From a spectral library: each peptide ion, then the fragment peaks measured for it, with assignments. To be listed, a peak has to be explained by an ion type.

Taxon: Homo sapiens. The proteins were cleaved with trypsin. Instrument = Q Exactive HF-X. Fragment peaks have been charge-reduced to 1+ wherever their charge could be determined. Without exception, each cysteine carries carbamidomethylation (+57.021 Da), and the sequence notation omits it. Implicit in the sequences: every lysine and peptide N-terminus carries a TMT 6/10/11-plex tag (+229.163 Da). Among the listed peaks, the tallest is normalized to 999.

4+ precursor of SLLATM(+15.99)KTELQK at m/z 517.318
102.055 = 57 "Imm-E"
230.171 = 999 "tag ion"
317.203 = 188 "b1"
376.277 = 598 "y1"
402.292 = 89 "a2"
430.288 = 591 "b2"
487.309 = 172 "y2-NH3"
504.336 = 419 "y2"
515.377 = 70 "a3"
543.372 = 577 "b3"
586.414 = 43 "a4"
606.350 = 55 "int TM(+15.99)K"
614.409 = 245 "b4"
617.420 = 259 "y3"
697.444 = 242 "b5-H2O"
715.458 = 73 "b5"
746.463 = 62 "y4"
1155.754 = 69 "b7-CH4SO"
1204.771 = 116 "y6"
1287.804 = 71 "y7-CH4SO"
Est. probability: 0.99

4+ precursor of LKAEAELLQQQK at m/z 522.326
101.071 = 66 "Imm-Q"
102.055 = 18 "Imm-E"
230.171 = 135 "tag ion"
242.151 = 11 "int LQ"
257.125 = 11 "int QQ"
343.256 = 10 "b1"
376.277 = 212 "y1"
487.307 = 59 "y2-NH3"
504.337 = 121 "y2"
614.384 = 35 "y3-H2O"
615.368 = 52 "y3-NH3"
632.395 = 75 "y3"
700.514 = 20 "b2"
742.443 = 27 "y4-H2O"
743.427 = 39 "y4-NH3"
760.454 = 17 "y4"
771.551 = 18 "b3"
872.600 = 30 "a4"
900.594 = 166 "b4"
971.632 = 167 "b5"
1072.681 = 271 "a6"
1100.676 = 999 "b6"
1185.765 = 107 "a7"
1213.760 = 350 "b7"
1326.845 = 43 "b8"
Est. probability: 0.99

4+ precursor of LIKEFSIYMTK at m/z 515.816
102.055 = 12 "Imm-E"
104.053 = 95 "Imm-M"
120.081 = 84 "Imm-F"
136.076 = 578 "Imm-Y"
230.171 = 212 "tag ion"
239.166 = 13 "y2++"
315.260 = 21 "a1"
343.255 = 67 "b1"
376.277 = 240 "y1"
456.339 = 24 "b2"
459.313 = 32 "y2-H2O"
477.325 = 470 "y2"
487.309 = 42 "int KE"
590.355 = 97 "y3-H2O"
608.366 = 228 "y3"
753.419 = 40 "y4-H2O"
771.429 = 76 "y4"
785.602 = 15 "a3"
813.598 = 132 "b3"
914.646 = 76 "a4"
942.641 = 388 "b4"
1061.715 = 159 "a5"
1089.710 = 384 "b5"
1148.747 = 353 "a6"
1158.732 = 343 "b6-H2O"
1176.743 = 999 "b6"
1261.832 = 254 "a7"
1271.816 = 48 "b7-H2O"
1289.827 = 196 "b7"
1424.893 = 40 "a8"
1452.892 = 42 "b8"
Est. probability: 0.99